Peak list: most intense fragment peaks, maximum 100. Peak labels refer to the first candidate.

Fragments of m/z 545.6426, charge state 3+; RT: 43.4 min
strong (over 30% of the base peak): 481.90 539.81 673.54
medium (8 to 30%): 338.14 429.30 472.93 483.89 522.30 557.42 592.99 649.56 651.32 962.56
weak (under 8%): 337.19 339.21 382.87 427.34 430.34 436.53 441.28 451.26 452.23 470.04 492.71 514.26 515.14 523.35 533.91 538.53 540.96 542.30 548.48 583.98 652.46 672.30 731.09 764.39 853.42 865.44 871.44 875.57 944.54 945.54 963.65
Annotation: prec-18(3+) at 539.81; b4 at 673.54; y8(2+) at 481.90; y8-18(2+) at 472.93; b10(2+) at 649.56; b9(2+) at 592.99; b7-18(2+) at 483.89; y5 at 651.32; y2 at 338.14; y4 at 522.30; y8 at 962.56; b2 at 429.30; b8(2+) at 557.42; y3 at 451.26; b11(2+) at 731.09; y8-18 at 944.54; b3 at 542.30; b7(2+) at 492.71; y5+i at 652.46; b4(2+) at 337.19; y8+i at 963.65; a3 at 514.26; b6 at 871.44; y6 at 764.39; y4+i at 523.35; y8-18+i at 945.54; y7 at 865.44; y3+i at 452.23; b2+i at 430.34
Top hit: (+229.16)-QALMPTLEALYR (0.99)
Chemical formula: C71[13C]4H124N17[15N]O20S
Theoretical neutral mass: 1633.9065 Da
Precursor error: -0.3 ppm
Explained intensity: 94%
Cleavages seen: 10 of 11
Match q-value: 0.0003
Measured neutral mass: 1633.906 Da
Order not fixed by the main ion series: Q1-A2

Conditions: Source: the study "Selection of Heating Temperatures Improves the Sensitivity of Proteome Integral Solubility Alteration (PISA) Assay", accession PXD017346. The sample originates from Homo sapiens. Recorded for this sample: material: cell line lysate. Digestion enzyme: trypsin. Instrument: Orbitrap Fusion (fragmentation by CID). Expect fragment mass errors of up to 0.5 m/z.